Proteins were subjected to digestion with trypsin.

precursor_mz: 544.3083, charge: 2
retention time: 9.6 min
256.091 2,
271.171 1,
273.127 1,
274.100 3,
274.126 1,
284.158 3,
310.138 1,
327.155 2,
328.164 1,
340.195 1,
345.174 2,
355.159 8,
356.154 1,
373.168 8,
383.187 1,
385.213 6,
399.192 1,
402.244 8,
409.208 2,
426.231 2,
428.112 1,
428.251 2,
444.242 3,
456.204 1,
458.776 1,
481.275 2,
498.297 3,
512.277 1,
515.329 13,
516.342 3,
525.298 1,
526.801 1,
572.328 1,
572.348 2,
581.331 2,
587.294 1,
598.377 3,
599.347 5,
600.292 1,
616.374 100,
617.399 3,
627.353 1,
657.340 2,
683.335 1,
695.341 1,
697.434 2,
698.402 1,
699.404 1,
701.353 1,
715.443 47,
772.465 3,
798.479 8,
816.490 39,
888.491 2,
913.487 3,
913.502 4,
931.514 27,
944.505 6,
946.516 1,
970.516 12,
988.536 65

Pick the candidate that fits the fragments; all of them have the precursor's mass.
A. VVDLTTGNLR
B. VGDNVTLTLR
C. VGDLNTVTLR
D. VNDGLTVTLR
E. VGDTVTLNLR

Option E. Matched b and y ions: 3 for A, 4 for B, 6 for C, 3 for D and 9 for E.

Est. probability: 99%
Marked peaks:
402.244,y(3)
515.329,y(4)
616.374,y(5)
715.443,y(6)
816.490,y(7)
931.514,y(8)
988.536,y(9)
373.168,b(4)
913.502,b(9)
385.213,y(3)-NH3
498.297,y(4)-NH3
599.347,y(5)-NH3
697.434,y(6)-H2O
798.479,y(7)-H2O
355.159,b(4)-H2O
345.174,a(4)
256.091,int. GDT-H2O
274.100,int. GDT
428.251,int. VTLN